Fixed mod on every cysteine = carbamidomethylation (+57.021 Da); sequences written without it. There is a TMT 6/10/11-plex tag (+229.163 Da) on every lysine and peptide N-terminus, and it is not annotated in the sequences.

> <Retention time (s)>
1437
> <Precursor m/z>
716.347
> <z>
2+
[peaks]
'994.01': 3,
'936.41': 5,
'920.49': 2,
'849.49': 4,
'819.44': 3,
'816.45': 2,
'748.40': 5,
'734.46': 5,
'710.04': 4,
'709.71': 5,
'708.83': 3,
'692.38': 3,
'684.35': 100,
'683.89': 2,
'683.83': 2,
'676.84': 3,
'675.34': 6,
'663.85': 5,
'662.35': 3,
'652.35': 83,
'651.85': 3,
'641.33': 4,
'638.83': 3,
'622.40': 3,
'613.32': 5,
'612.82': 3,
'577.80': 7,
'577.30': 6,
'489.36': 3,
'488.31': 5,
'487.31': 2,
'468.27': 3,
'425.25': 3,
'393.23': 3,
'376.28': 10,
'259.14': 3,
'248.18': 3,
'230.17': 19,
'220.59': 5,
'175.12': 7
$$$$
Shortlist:
* GM(ox)GFLEEM(ox)TR	weak
Peak identities: 175.12 (y1), 230.17 (whole tag), 259.14 (y2-NH3), 684.35 (precursor-CH4SO(2+)), 816.45 (b6-CH4SO)

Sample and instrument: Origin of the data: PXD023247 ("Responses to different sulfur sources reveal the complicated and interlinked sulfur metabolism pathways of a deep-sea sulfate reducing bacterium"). This sample is of Oceanidesulfovibrio marinus origin. Sample conditions: run type: fraction series; strain: CS1; material: cells. The peptides come from proteins digested with trypsin. Fragmentation was carried out by HCD, with Q Exactive Plus as the instrument.